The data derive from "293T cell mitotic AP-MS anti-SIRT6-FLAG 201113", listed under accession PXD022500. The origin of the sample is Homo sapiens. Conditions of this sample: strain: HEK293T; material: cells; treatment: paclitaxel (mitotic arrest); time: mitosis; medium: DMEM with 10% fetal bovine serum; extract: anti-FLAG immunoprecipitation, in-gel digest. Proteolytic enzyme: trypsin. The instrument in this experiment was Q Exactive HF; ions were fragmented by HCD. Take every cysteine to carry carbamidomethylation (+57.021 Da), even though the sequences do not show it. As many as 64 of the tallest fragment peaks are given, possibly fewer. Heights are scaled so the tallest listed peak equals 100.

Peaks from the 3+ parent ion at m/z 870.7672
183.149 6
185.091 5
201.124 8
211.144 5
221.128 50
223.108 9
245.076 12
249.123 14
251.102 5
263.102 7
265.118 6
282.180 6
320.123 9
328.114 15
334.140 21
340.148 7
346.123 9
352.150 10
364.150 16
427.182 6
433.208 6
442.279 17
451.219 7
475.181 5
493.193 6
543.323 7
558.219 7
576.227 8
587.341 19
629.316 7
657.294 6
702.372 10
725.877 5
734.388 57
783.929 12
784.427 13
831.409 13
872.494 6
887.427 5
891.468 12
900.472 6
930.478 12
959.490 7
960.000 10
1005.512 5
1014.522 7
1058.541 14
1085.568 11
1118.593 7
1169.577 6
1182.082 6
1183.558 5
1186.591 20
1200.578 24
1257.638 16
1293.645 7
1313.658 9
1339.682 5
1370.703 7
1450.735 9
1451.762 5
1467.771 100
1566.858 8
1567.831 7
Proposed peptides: {"TFDETVSTYVPLAQQVEDFHKR": "99%"}
Mods: none
Elemental formula: C117H176N30O38
Calculated monoisotopic mass: 2609.2762 Da
Error: +1.4 ppm
Explained intensity: 72%
Bonds covered: 14 of 21
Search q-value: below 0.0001
Species: Homo sapiens
Order taken from the database: T1-F2, T5-V6, S7-Y9, F19-R22
Annotation: 183.149 internal PL-CO, 201.124 internal TV, 211.144 internal PL, 221.128 a2, 245.076 internal DE, 249.123 b2, 263.102 internal FD, 265.118 internal TY, 282.180 internal PLA, 328.114 internal DET-H2O, 334.140 internal STY-H2O, 346.123 internal DET, 352.150 internal STY, 364.150 b3, 451.219 internal VSTY, 475.181 b4-H2O, 493.193 b4, 576.227 b5-H2O, 587.341 y4, 629.316 y10^2+, 702.372 y5, 725.877 y12-NH3^2+, 734.388 y12^2+, 783.929 y13^2+, 784.427 y13^2+ M+1, 831.409 y6, 930.478 y7, 959.490 y16^2+, 960.000 y16^2+ M+1, 1058.541 y8, 1169.577 y9-NH3, 1186.591 y9, 1257.638 y10, 1370.703 y11, 1450.735 y12-NH3, 1467.771 y12, 1566.858 y13